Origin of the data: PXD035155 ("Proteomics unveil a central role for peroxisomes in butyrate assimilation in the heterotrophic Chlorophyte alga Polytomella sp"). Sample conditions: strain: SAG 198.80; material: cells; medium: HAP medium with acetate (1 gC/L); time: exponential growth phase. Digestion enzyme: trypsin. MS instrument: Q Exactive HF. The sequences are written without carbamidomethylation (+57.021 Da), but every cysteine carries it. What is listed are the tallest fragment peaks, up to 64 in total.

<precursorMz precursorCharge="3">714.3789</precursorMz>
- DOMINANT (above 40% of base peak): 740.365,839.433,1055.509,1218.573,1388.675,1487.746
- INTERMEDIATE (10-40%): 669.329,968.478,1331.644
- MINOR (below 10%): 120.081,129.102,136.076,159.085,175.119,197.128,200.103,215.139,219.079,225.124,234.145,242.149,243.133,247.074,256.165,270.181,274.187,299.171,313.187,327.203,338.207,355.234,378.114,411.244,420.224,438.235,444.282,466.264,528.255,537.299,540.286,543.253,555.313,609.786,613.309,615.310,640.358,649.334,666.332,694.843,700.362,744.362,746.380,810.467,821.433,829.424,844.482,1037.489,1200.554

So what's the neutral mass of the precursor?
Mass (neutral) 2140.115 Da, computed as (m/z − 1.00728) × 3.

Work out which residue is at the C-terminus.
Arginine [R].

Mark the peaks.
175.119,y1 +R
274.187,y2 +V
411.244,y3 +H
540.286,y4 +E
669.329,y5 +E
740.365,y6 +A
839.433,y7 +V
420.224,y7^2
968.478,y8 +E
1055.509,y9 +S
528.255,y9^2
1218.573,y10 +Y
609.786,y10^2
1331.644,y11 +L
666.332,y11^2
1388.675,y12 +G
694.843,y12^2
1487.746,y13 +V
829.424,y15^2 +AV
243.133,b2 +EI
555.313,b5 +LQA
810.467,b8 +VVG
821.433,y7-H2O
1037.489,y9-H2O
1200.554,y10-H2O
225.124,b2-H2O
338.207,b3-H2O
466.264,b4-H2O
537.299,b5-H2O
215.139,a2
200.103,internal QA
242.149,internal LQ
256.165,internal VVG
270.181,internal AVV
299.171,internal QAV
313.187,internal LQA
327.203,internal AVVG
355.234,internal ILQ
136.076,imm Y

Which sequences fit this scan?
#1 EILQAVVGLYSEVAEEHVR (0.99)

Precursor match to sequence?
Error -0.7 ppm vs. calculated m/z 714.3794.

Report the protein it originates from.
TOG domain-containing protein (PPAR00522_LOCUS4148, A0A7S0US41, Polytomella parva), residues 13 to 31.